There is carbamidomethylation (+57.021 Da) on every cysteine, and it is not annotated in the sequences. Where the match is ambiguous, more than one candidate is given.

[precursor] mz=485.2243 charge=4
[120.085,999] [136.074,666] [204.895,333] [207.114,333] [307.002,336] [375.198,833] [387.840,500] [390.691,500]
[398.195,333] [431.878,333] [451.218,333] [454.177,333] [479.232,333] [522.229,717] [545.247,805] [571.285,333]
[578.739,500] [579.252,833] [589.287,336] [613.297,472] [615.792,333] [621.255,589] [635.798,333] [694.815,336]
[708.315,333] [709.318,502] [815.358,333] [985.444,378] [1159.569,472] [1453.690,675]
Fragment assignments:
| m/z | ion |
|---|---|
| 375.198 | y3 |
| 1159.569 | y9 |
| 615.792 | y10^2 |
| 545.247 | b4 |
| 708.315 | b5 |
| 578.739 | b9^2 |
| 571.285 | y9-18^2 |
| 136.074 | immonium Y |
Sequence: HPYFYAPELLFFAER, carrying a potassium ion in place of a proton (+37.956 Da) at an undetermined site
Confidence: 40%
Close rivals: something else (60%)
Observed mass: 1936.868 Da

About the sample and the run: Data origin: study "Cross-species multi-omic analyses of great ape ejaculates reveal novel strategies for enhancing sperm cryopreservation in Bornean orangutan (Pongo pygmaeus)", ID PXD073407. Organisms in this study: Pan troglodytes and Pongo pygmaeus. Experimental condition: material: sperm cells. Digest: trypsin. Acquisition was done on Orbitrap Fusion.